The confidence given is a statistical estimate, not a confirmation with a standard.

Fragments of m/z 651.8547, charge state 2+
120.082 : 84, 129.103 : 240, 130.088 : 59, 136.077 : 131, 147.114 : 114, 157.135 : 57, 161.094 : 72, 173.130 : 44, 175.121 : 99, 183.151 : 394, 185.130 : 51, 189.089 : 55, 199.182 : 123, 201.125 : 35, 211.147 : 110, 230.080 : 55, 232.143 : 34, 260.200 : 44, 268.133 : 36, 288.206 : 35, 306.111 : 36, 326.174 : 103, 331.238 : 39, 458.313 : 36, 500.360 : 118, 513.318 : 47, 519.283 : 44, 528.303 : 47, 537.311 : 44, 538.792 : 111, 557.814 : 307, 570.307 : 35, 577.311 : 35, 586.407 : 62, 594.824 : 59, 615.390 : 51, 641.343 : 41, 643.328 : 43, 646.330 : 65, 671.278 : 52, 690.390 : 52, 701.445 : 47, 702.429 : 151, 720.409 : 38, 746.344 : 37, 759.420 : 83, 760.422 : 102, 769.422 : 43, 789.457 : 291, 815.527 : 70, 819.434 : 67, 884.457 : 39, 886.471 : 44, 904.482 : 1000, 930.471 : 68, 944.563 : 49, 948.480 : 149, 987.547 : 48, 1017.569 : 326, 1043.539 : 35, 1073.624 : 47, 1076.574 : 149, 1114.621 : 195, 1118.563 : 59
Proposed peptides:
  TSPIDSSDVILR - 0.99
Matched intensity: 53% | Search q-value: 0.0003 | Order not shown by the fragments: T1-S2, V9-I10
What each peak is: 904.482 y8, 183.151 internal-PI-CO, 1017.569 y9, 557.814 y10++, 789.457 y7, 1114.621 y10, 702.429 y6, 500.360 y4, 211.147 internal-PI, 326.174 internal-PID, 175.121 y1, 161.094 a2, 189.089 b2, 615.390 y5, 886.471 y8-H2O, 268.133 b3-H2O, 288.206 y2

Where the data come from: Peptides were produced with trypsin as the protease. Instrument and fragmentation method: Orbitrap Fusion Lumos, HCD.